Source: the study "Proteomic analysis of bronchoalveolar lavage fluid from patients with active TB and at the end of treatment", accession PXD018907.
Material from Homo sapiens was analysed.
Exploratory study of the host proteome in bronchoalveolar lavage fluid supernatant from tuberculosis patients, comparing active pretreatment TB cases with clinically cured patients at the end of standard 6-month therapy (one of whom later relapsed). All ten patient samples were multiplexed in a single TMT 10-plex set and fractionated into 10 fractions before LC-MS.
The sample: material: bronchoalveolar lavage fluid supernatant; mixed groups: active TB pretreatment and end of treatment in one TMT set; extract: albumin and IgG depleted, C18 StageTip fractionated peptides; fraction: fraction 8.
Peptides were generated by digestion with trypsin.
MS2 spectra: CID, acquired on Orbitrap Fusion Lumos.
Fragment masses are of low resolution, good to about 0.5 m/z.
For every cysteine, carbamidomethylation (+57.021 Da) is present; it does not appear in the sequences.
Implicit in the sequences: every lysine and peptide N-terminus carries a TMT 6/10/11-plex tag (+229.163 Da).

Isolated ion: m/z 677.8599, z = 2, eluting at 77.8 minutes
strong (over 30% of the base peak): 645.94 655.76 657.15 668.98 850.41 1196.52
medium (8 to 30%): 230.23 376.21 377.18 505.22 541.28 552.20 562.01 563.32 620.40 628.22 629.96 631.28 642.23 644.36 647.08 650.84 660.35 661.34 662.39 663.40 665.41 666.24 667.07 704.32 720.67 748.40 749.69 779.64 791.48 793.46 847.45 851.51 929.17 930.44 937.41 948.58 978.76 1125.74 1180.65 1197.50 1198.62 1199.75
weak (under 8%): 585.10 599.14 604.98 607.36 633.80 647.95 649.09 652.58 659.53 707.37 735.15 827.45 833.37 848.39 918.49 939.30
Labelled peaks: 607.36 -> y5, 793.46 -> y6, 850.41 -> y7, 377.18 -> b1, 505.22 -> b2, 748.40 -> b4, 847.45 -> b5, 948.58 -> b6, 1180.65 -> b8, 833.37 -> y7-NH3, 930.44 -> b6-H2O, 668.98 -> p-H2O^2, 848.39 -> b5 13C, 851.51 -> y7 13C
Peptide: FQGWVTMTR
Estimated probability: 99%
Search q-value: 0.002
Protein: Immunoglobulin heavy variable 1-2 (IGHV1-2, P23083)
Neutral mass: 1353.705 Da